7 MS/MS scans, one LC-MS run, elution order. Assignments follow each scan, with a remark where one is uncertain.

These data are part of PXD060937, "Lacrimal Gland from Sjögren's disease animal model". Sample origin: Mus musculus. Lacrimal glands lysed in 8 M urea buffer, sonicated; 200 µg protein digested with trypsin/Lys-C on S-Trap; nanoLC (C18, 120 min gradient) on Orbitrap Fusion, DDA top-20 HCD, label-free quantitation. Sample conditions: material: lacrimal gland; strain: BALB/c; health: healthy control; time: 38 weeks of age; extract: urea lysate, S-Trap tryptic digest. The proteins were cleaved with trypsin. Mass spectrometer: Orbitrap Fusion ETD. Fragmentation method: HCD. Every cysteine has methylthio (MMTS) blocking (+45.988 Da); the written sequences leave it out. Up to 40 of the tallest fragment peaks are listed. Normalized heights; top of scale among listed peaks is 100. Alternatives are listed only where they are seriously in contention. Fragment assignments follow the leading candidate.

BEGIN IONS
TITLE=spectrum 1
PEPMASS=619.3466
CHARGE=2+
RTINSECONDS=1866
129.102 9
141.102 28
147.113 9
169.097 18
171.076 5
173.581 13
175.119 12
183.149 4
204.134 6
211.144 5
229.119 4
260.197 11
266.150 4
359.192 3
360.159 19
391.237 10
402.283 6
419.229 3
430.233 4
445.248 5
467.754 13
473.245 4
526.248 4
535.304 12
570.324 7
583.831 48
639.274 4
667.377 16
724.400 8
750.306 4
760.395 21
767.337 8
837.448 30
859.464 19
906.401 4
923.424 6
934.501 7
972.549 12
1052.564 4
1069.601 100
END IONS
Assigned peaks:
- 175.119: y1
- 402.283: y3
- 760.395: y6
- 859.464: y7
- 430.233: y7 2+
- 972.549: y8
- 1069.601: y9
- 535.304: y9 2+
- 583.831: y10 2+
- 169.097: b2
- 266.150: b3
- 141.102: a2
- 183.149: int(PL-CO)
- 211.144: int(PL)
Candidates:
1) APPLVNEDVKR	confident, 99%
Chemical formula: C54H92N16O17
Calculated monoisotopic mass: 1236.6826 Da

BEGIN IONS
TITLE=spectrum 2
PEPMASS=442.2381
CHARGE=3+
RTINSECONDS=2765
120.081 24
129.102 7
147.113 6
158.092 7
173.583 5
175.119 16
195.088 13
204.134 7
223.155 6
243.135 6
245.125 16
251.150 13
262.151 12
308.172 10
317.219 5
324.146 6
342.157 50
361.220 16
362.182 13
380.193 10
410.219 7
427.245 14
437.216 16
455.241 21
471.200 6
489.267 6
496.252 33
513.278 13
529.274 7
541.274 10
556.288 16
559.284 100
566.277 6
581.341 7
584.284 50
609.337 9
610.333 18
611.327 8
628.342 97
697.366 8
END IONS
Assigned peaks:
- 175.119: y1
- 262.151: y2
- 361.220: y3
- 628.342: y6
- 342.157: b3
- 455.241: b4
- 584.284: b5
- 697.366: b6
- 158.092: y1-NH3
- 245.125: y2-NH3
- 513.278: y5-H2O
- 610.333: y6-H2O
- 324.146: b3-H2O
- 566.277: b5-H2O
- 427.245: a4
- 556.288: a5
- 195.088: int(GH)
- 223.155: int(HL-CO)
- 243.135: int(LE)
- 251.150: int(HL)
- 308.172: int(GHL)
- 362.182: int(HLE-H2O)
- 380.193: int(HLE)
- 437.216: int(GHLE)
- 120.081: imm. F
Candidates:
1) FGHLEIPST[Dehydrated]VSR	tentative, 55%
2) FGHLEIPS[Dehydrated]TVSR	doubtful, 30%
The doubt is over which residue is modified.

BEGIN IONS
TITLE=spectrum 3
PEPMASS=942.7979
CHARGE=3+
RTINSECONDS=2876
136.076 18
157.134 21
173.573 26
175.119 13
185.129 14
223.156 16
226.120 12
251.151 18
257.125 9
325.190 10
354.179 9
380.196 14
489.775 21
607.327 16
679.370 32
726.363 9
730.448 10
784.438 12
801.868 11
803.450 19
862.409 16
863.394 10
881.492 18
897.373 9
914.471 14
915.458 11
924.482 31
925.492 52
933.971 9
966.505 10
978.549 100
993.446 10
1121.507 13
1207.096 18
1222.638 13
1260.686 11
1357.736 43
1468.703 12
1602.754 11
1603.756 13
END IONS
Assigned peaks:
- 175.119: y1
- 784.438: y7
- 881.492: y8
- 978.549: y9
- 489.775: y9 2+
- 1260.686: y12
- 1357.736: y13
- 679.370: y13 2+
- 185.129: b2
- 1468.703: b15
- 325.190: b4-H2O
- 157.134: a2
- 223.156: int(IH-CO)
- 226.120: int(QP)
- 251.151: int(IH)
- 257.125: int(QQ)
- 354.179: int(QQP)
- 380.196: int(QPPG)
Candidates:
1) AIASASASGPCIHQQPPGQPPPPQLSSR picked at isotope +1	fairly confident, 90%
Chemical formula: C120H193N37O38S2
Calculated monoisotopic mass: 2824.3749 Da

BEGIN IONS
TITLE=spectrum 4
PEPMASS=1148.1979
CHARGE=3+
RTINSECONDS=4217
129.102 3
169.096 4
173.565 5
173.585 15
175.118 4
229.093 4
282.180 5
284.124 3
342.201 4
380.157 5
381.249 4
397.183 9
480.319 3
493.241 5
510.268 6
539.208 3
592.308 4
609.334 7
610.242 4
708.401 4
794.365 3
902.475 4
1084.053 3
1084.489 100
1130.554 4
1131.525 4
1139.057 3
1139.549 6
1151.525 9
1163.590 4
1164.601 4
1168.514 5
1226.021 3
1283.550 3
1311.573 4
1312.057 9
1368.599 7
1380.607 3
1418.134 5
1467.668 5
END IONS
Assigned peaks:
- 175.118: y1
- 539.208: y4
- 610.242: y5
- 794.365: y7
- 1151.525: y11
- 1380.607: y13
- 1168.514: y21 2+
- 1226.021: y22 2+
- 1311.573: y24 2+
- 229.093: b2
- 397.183: b4
- 510.268: b5
- 609.334: b6
- 708.401: b7
- 1164.601: b12
- 380.157: b4-NH3
- 493.241: b5-NH3
- 592.308: b6-NH3
- 282.180: int(PAI)
- 381.249: int(PAIV)
- 480.319: int(PAIVV)
Candidates:
1) NNPAIVVIGNN[Deamidated]GQINYDHQNDGATQALASCQR	fairly confident, 85%
2) none of these	doubtful, 15%
Chemical formula: C141H224N46O51S2
Calculated monoisotopic mass: 3441.5790 Da

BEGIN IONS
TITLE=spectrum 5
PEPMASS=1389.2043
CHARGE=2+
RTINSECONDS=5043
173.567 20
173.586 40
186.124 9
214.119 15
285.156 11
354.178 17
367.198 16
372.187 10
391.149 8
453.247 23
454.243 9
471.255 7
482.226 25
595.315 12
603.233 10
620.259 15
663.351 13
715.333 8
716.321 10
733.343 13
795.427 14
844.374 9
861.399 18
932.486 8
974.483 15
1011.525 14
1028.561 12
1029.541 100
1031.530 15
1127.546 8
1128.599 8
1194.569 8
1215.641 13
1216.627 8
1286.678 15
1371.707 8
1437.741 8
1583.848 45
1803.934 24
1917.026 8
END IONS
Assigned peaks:
- 367.198: y3
- 482.226: y4
- 595.315: y5
- 795.427: y7
- 932.486: y8
- 1029.541: y9
- 1128.599: y10
- 1215.641: y11
- 1286.678: y12
- 1583.848: y15
- 1803.934: y17
- 1917.026: y18
- 214.119: b2
- 285.156: b3
- 372.187: b4
- 471.255: b5
- 620.259: b6
- 733.343: b7
- 861.399: b8
- 974.483: b9
- 1194.569: b11
- 1011.525: y9-H2O
- 354.178: b4-H2O
- 453.247: b5-H2O
- 603.233: b6-NH3
- 715.333: b7-H2O
- 844.374: b8-NH3
- 186.124: a2
- 391.149: int(CLQ)
- 663.351: int(PHSIIN[Deamidated])
Candidates:
1) NVASVCLQIGYPTVASVPHSIIN[Deamidated]GYK	confident, 99%
Chemical formula: C124H197N31O37S2
Calculated monoisotopic mass: 2776.3928 Da

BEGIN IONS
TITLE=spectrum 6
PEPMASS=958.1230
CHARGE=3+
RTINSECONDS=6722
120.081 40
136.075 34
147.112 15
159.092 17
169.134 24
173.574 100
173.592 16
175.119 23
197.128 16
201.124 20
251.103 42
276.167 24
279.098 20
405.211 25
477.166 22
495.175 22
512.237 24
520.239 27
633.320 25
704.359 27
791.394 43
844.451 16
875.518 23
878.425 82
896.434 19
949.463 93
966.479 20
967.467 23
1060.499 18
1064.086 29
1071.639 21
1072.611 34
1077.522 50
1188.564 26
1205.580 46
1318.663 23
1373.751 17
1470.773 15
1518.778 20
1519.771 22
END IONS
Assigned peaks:
- 175.119: y1
- 276.167: y2
- 405.211: y3
- 520.239: y4
- 633.320: y5
- 704.359: y6
- 791.394: y7
- 878.425: y8
- 949.463: y9
- 1077.522: y10
- 1205.580: y11
- 1318.663: y12
- 1518.778: y14
- 279.098: b2
- 495.175: b4
- 1060.499: y10-NH3
- 1188.564: y11-NH3
- 477.166: b4-H2O
- 251.103: a2
- 169.134: int(PV-CO)
- 197.128: int(PV)
- 201.124: int(IS)
- 512.237: int(PVAED)
- 120.081: imm. F
- 136.075: imm. Y
- 1519.771: y14 isotope
Candidates:
1) DYDTFSPVAEDISLLQQASSALDETR picked at isotope +1	confident, 99%
Chemical formula: C123H191N31O48
Calculated monoisotopic mass: 2870.3458 Da

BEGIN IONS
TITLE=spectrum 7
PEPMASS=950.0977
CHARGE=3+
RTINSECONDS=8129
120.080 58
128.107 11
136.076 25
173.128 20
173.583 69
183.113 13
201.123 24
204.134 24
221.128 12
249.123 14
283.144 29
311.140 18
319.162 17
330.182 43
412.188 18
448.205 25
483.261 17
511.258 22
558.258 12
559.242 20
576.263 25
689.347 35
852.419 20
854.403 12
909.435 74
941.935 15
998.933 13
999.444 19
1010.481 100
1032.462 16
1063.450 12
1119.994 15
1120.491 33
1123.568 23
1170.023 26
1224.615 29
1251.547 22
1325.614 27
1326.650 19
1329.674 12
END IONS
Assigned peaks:
- 204.134: y2
- 319.162: y3
- 448.205: y4
- 576.263: y5
- 689.347: y6
- 852.419: y7
- 909.435: y8
- 1010.481: y9
- 1123.568: y10
- 1224.615: y11
- 1119.994: y20 2+
- 201.123: b2
- 511.258: b4
- 558.258: y5-H2O
- 559.242: y5-NH3
- 183.113: b2-H2O
- 330.182: b3-H2O
- 173.128: a2
- 483.261: a4
- 221.128: int(TF-CO)
- 249.123: int(TF)
- 283.144: int(FY-CO)
- 311.140: int(FY)
- 412.188: int(TFY)
- 120.080: imm. F
- 136.076: imm. Y
- 1120.491: y20 2+ isotope
Candidates:
1) VTFYVNENGQCSLTTITGYLQEDGK and a sodium ion in place of a proton (+21.982 Da), position not fixed by the fragments	fairly confident, 90%